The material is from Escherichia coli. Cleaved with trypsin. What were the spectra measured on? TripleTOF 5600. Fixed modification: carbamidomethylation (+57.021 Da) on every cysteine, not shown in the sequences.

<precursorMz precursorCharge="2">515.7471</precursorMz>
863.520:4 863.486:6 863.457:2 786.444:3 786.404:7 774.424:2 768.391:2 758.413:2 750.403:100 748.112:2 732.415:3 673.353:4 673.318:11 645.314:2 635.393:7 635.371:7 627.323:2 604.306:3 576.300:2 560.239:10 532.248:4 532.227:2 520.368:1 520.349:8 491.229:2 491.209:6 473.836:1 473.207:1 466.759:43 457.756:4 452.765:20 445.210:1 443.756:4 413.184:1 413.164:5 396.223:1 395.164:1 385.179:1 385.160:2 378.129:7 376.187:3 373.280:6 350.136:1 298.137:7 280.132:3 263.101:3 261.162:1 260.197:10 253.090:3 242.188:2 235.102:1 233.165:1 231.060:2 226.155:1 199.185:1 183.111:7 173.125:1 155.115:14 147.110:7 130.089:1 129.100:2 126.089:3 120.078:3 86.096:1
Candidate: S[+79.9663]LDDFLIK
Estimated confidence: secure, 99%
Other possibilities: none close
Modified residues: phosphorylation on S1
Molecular formula: C44H72N9O17P
Theoretical neutral mass: 1029.4784 Da
Backbone bonds with an ion: 7 of 7
Source protein: DNA-binding protein H-NS (hns, P0ACG0)
Residues: 129-136
Residues whose order the peaks leave open: none
Ion assignments: 147.110 = y1; 260.197 = y2; 373.280 = y3; 520.349 = y4; 635.371 = y5; 750.403 = y6; 863.486 = y7; 129.100 = y1-18; 242.188 = y2-18; 183.111 = b2-98; 298.137 = b3-98; 413.164 = b4-98; 560.239 = b5-98; 673.318 = b6-98; 786.404 = b7-98; 466.759 = precursor-98(2+); 231.060 = int(DD); 263.101 = int(DF); 376.187 = int(DFL); 378.129 = int(DDF); 491.209 = int(LDDF); 86.096 = Imm-L/I; 120.078 = Imm-F